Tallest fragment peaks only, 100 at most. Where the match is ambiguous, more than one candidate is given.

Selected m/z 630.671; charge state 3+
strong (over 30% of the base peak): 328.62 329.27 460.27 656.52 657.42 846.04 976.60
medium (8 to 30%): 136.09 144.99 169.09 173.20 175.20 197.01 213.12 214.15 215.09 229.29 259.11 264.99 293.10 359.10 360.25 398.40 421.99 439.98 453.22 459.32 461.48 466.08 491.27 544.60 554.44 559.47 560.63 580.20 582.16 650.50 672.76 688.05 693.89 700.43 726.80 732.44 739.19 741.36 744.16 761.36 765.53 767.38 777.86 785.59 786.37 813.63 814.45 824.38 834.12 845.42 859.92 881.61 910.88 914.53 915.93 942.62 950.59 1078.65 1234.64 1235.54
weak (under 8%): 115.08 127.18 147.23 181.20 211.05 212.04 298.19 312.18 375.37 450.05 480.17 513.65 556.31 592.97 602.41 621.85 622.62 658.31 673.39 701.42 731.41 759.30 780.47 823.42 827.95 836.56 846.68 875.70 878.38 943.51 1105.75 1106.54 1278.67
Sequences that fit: {"AETLREIYEEPVTLAR": 0.99}
Molecular formula: C83H136N22O28 | Theoretical neutral mass: 1888.9894 Da | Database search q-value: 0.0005 | Measured neutral mass: 1888.991 Da
Identified fragments:
* 175.20 = y1+
* 460.27 = y4+
* 559.47 = y5+
* 656.52 = y6+
* 328.62 = y6++
* 785.59 = y7+
* 914.53 = y8+
* 845.42 = y14++
* 700.43 = b6+
* 813.63 = b7+
* 976.60 = b8+
* 1105.75 = b9+
* 1234.64 = b10+
* 836.56 = y14-H2O++
* 173.20 = a2+
* 136.09 = Y immonium
* 701.42 = b6+ 13C

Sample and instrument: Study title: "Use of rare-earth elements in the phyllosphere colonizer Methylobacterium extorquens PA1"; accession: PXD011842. The analysed material came from Methylorubrum extorquens PA1. The sample: strain: PA1; material: bacterial cells. The digestion used trypsin. Which instrument and fragmentation? Orbitrap Fusion and HCD. Fragment tolerance: 0.5 m/z.